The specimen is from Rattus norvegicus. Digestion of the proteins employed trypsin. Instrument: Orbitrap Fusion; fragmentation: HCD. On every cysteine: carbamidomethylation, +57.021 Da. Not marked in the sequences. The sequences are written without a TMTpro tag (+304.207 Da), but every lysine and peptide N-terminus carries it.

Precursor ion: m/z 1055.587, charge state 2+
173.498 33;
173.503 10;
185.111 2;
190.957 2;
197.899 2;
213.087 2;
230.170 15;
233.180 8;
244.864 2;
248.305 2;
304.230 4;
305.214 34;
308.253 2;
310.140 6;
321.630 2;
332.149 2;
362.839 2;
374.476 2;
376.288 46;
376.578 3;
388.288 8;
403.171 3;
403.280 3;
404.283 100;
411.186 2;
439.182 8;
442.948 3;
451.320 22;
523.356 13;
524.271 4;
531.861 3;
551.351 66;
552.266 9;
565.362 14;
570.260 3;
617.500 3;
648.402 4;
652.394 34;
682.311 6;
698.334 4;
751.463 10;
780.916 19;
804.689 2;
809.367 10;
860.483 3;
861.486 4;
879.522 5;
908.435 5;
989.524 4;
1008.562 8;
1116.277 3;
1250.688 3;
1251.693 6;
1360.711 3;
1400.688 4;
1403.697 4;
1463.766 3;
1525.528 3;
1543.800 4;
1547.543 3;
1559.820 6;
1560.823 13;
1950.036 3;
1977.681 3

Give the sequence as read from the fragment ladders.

The precursor at m/z 1055.587, charge 2+, has a neutral mass of 2109.159 Da.

y series, reading in from the C-terminus, initial value water plus a proton (19.018):
y1 451.320: +432.302 = K(+304.21)
y2 565.362: +114.042 = N
y3 652.394: +87.032 = S
y4 751.463: +99.069 = V
y5 879.522: +128.059 = Q
y6 1008.562: +129.040 = E
y8 1250.688: +242.126 = a gap consistent with E + L/I
y? 1559.820: +309.132 = a gap, left open
How far from the last y ion to MH+? 550.35 = a gap consistent with F + V, after taking off the terminal +304.21

The b ions, taken from the N-terminus, build up from a proton (1.007):
b1 404.283: +403.276 = V with the terminal +304.21
b2 551.351: +147.068 = F
b3 648.402: +97.051 = P
b5 860.483: +212.081 = a gap consistent with D + P
b6 989.524: +129.041 = E

Across the two ladders, b 989.524 to the complement of y 1008.562: 113.09 = L/I

Combined: VFP[212.081 Da]ELEQVSNK. These steps give only the mass of each gap. Read L as L or I.

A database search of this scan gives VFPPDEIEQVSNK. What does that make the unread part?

- PD: calculated 212.080, observed 212.081
Its calculated mass is 2109.160 Da, and the precursor gives 2109.159.

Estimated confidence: 99%
Peak labels: 404.28: b1, 551.35: b2, 376.29: a1, 305.21: tag ion, 652.39: y3, 451.32: y1, 565.36: y2, 523.36: a2, 751.46: y4, 552.27: internal-PPDEI, 439.18: internal-PPDE, 1008.56: y6, 1559.82: y11, 310.14: internal-PPD, 879.52: y5, 989.52: b6, 648.40: b3, 860.48: b5, 1250.69: y8, 213.09: internal-PD